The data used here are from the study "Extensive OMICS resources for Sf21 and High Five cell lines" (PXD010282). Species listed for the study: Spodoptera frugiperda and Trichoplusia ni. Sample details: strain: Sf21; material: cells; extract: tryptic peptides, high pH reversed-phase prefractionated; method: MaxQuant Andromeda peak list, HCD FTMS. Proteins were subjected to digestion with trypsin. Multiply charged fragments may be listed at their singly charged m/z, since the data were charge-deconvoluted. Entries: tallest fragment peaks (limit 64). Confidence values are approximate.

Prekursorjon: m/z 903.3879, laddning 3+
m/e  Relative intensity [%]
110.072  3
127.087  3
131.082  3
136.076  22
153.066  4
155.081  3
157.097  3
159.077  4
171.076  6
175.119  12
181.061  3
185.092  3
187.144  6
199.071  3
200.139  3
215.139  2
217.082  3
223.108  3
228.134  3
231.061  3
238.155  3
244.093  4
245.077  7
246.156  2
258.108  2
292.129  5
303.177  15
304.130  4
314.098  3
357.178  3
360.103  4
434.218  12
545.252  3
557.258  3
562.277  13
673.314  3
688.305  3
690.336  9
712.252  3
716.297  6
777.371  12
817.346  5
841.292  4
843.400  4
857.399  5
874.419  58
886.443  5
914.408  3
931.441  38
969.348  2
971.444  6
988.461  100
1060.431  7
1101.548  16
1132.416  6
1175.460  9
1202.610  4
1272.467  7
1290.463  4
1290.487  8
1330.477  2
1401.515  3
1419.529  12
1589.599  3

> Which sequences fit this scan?
ASYQEHTNEDDESTLGGPSQQMGAR (confidence 99%)

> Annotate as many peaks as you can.
175.12 y1+; 246.16 y2+; 303.18 y3+; 434.22 y4+; 562.28 y5+; 690.34 y6+; 777.37 y7+; 874.42 y8+; 931.44 y9+; 988.46 y10+; 1101.55 y11+; 159.08 b2+; 716.30 b6+; 817.35 b7+; 1060.43 b9+; 1175.46 b10+; 1290.49 b11+; 1419.53 b12+; 545.25 y5-NH3+; 673.31 y6-NH3+; 857.40 y8-NH3+; 914.41 y9-NH3+; 971.44 y10-NH3+; 304.13 b3-H2O+; 1272.47 b11-H2O+; 1401.52 b12-H2O+; 1589.60 b14-H2O+; 131.08 a2+; 688.31 a6+; 127.09 GP-CO internal; 155.08 GP internal; 157.10 PS-CO internal; 185.09 PS internal; 187.14 TL-CO internal; 199.07 ES-H2O internal; 215.14 TL internal; 217.08 ES internal; 228.13 LGG internal; 231.06 DD internal; 244.09 NE internal; 245.08 ED internal; 258.11 QE internal; 292.13 YQ internal; 360.10 EDD internal; 110.07 immonium H; 136.08 immonium Y

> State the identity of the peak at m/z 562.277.
m/z 562.277 is due to y5+, that is, the last 5 residues (QMGAR), charge 1+.

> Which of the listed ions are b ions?
b2, b6, b7, b9, b10, b11 and b12.

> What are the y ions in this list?
y1, y2, y3, y4, y5, y6, y7, y8, y9, y10 and y11.